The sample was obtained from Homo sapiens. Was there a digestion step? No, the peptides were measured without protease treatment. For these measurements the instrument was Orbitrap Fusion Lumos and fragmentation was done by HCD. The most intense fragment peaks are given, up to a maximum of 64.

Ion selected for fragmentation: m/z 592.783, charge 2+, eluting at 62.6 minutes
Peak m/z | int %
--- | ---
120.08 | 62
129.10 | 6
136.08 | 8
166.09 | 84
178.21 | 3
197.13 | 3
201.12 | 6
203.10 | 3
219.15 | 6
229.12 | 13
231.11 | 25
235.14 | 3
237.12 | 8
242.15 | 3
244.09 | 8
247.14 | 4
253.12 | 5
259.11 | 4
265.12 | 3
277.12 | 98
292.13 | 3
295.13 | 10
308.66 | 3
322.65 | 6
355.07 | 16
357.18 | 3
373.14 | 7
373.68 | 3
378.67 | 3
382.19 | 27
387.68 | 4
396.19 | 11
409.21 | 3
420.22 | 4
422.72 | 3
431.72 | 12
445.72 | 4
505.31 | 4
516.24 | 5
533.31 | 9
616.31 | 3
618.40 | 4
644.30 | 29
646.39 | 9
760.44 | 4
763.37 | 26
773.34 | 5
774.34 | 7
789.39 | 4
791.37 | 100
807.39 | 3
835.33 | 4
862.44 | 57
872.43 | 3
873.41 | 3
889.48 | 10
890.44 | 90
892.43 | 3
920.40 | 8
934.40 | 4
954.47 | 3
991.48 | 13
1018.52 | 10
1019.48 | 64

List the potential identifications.
TEREQFVEF
Probability correct: 0.99
Alternatives: none

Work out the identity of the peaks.
y1 +F 166.09
y2 +E 295.13
y7 954.47
b4 516.24
b5 +Q 644.30
b5 2+ 322.65
b6 +F 791.37
b6 2+ 396.19
b7 +V 890.44
b7 2+ 445.72
b8 +E 1019.48
y2-H2O 277.12
b6-NH3 774.34
b6-NH3 2+ 387.68
b7-H2O 872.43
b7-NH3 873.41
a2 203.10
a5 616.31
a6 763.37
a7 862.44
a8 991.48
int VE-CO 201.12
int FV-CO 219.15
int VE 229.12
int FV 247.14
F immonium 120.08
Further peaks fit a co-eluting peptide: KYQIINEEF, charge 2, m/z 592.30; its peaks: b3 420.22, b4 533.31, b5 646.39, b6 760.44, b7 889.48, b8 1018.52